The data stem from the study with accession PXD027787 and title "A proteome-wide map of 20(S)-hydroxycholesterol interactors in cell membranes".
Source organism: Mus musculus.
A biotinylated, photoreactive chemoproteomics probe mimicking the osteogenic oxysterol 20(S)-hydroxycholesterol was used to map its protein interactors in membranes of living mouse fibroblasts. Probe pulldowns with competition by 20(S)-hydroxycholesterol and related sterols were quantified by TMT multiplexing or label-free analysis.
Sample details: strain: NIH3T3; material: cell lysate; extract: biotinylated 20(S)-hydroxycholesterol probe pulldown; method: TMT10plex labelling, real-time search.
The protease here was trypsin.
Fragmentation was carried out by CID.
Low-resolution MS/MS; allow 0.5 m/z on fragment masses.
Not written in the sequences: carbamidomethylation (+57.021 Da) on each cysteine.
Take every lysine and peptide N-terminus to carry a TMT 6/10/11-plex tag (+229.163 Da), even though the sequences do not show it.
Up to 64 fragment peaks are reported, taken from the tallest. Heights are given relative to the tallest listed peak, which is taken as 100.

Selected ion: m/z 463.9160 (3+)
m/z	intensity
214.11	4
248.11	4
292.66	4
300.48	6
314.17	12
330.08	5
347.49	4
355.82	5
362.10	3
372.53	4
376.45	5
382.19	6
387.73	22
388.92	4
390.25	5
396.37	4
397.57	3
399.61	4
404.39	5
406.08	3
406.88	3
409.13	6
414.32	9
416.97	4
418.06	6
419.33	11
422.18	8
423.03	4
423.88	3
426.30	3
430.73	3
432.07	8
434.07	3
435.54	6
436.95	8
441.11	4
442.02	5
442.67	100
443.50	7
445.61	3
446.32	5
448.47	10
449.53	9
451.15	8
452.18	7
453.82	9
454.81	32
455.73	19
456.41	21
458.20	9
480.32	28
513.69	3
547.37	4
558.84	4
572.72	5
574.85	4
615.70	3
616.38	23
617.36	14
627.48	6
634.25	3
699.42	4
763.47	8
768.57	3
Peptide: IHFM(ox)CPLAR (98%)
Modified residues: oxidation on M4 | Elemental formula: C59[13C]4H101N16[15N]O14S2 | Error: +0.1 ppm | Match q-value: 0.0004 | Measured neutral mass: 1388.726 Da
Peak annotations:
214.11	4	?
248.11	4	?
292.66	4	?
300.48	6	?
314.17	12	b3++
330.08	5	?
347.49	4	?
355.82	5	?
362.10	3	?
372.53	4	?
376.45	5	?
382.19	6	?
387.73	22	b4++
388.92	4	?
390.25	5	?
396.37	4	?
397.57	3	?
399.61	4	?
404.39	5	?
406.08	3	?
406.88	3	?
409.13	6	?
414.32	9	?
416.97	4	?
418.06	6	?
419.33	11	?
422.18	8	?
423.03	4	?
423.88	3	?
426.30	3	?
430.73	3	?
432.07	8	?
434.07	3	?
435.54	6	?
436.95	8	?
441.11	4	?
442.02	5	?
442.67	100	?
443.50	7	?
445.61	3	?
446.32	5	?
448.47	10	?
449.53	9	?
451.15	8	?
452.18	7	?
453.82	9	?
454.81	32	?
455.73	19	?
456.41	21	y4
458.20	9	prec-H2O+++
480.32	28	b2
513.69	3	?
547.37	4	?
558.84	4	?
572.72	5	?
574.85	4	?
615.70	3	?
616.38	23	y5
617.36	14	?
627.48	6	b3
634.25	3	?
699.42	4	?
763.47	8	y6
768.57	3	?